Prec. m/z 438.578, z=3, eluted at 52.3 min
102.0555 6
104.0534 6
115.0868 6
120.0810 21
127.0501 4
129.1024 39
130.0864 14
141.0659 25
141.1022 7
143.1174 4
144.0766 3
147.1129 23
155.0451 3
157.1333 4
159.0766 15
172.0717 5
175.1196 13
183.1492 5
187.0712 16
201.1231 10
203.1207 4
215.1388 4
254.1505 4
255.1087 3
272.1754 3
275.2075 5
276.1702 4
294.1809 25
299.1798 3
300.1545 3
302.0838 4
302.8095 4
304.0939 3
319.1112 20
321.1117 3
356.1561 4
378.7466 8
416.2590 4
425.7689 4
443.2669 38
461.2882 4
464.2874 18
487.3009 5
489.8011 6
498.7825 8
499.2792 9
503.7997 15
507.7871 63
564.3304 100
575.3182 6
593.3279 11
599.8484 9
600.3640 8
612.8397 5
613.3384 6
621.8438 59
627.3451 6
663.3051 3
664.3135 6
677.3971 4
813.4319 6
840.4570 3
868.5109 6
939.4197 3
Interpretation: ADIEERLAQLR (confident)
PTMs: none | Monoisotopic mass: 1312.7099 Da | Explained intensity: 49% | Backbone bonds with an ion: 8 of 10 | From protein: Plectin (Plec, Q9QXS1) | Protein's organism: Mus musculus | Order not shown by the fragments: R6-L7, Q9-L10
Peaks accounted for:
ion	m/z
Imm-E	102.0555
a2	159.0766
y1	175.1196
b2	187.0712
b3	300.1545
y6 2+	378.7466
y3	416.2590
y7 2+	443.2669
y4	487.3009
y8-H2O 2+	498.7825
y8-NH3 2+	499.2792
y8 2+	507.7871
y9 2+	564.3304
y10-H2O 2+	612.8397
y10-NH3 2+	613.3384
y10 2+	621.8438
y7-NH3	868.5109

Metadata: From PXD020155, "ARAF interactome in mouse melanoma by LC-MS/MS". The sample derives from Mus musculus. The sample: strain: NRAS-mutated mouse melanoma cells; material: cultured melanoma cells; medium: HAM F-12 with 10% fetal bovine serum; extract: anti-ARAF immunoprecipitation, on-bead tryptic digest. enzyme=trypsin. Data were collected with HCD fragmentation on Q Exactive HF-X.